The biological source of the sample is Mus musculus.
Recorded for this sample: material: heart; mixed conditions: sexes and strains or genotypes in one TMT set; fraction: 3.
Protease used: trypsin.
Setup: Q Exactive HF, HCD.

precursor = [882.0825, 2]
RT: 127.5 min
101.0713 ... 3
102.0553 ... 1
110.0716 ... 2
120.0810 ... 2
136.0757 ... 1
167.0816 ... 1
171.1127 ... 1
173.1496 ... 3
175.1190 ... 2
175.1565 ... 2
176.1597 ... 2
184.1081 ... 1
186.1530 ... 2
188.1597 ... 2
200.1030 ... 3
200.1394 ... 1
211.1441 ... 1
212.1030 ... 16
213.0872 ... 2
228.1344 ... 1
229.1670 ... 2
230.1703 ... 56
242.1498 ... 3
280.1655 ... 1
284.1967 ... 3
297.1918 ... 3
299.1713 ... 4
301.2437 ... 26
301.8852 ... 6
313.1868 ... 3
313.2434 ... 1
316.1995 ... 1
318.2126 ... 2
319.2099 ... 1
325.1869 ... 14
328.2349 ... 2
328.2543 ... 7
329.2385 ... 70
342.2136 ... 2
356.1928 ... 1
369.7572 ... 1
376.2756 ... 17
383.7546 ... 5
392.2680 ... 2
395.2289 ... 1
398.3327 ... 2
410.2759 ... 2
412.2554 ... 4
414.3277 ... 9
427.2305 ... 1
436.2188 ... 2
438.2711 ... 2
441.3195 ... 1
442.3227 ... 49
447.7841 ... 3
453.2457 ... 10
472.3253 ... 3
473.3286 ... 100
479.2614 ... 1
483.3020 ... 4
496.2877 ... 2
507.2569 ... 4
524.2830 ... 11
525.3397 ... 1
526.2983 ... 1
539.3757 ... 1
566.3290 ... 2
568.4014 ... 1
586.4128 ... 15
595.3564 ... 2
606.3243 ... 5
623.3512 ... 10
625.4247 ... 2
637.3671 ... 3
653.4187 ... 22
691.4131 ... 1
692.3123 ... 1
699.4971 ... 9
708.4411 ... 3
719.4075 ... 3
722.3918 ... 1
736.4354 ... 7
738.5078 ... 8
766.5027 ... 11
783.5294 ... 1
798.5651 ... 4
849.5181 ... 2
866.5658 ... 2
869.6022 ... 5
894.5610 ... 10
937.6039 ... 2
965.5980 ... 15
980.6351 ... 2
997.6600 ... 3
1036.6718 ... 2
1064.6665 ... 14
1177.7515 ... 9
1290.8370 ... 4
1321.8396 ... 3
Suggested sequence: (+229.16)-VLPNIQAVLLPK(+229.16)
Chance of being right: 0.99
Cleavages seen: 11 of 11
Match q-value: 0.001
Order taken from the database: none
Explained peaks: 101.07: imm Q; 171.11: int. AV; 184.11: int. PN-CO; 200.10: int. QA; 200.14: int. NI-CO; 211.14: int. LP; 212.10: int. PN; 228.13: int. NI; 230.17: cleaved tag; 242.15: int. IQ; 284.20: int. AVL; 299.17: int. QAV; 301.24: a1; 313.19: int. IQA; 325.19: int. LPN; 329.24: b1; 356.19: int. NIQ; 376.28: y1; 412.26: int. IQAV; 414.33: a2; 427.23: int. NIQA; 438.27: int. LPNI; 442.32: b2; 453.25: int. PNIQ; 473.33: y2; 524.28: int. PNIQA; 539.38: b3; 568.40: y3-H2O; 586.41: y3; 623.35: int. PNIQAV; 625.42: a4; 653.42: b4; 699.50: y4; 738.51: a5; 766.50: b5; 798.57: y5; 866.57: a6; 869.60: y6; 894.56: b6; 937.60: a7; 965.60: b7; 980.64: y7-NH3; 997.66: y7; 1036.67: a8; 1064.67: b8; 1177.75: b9; 1290.84: b10; 1321.84: y10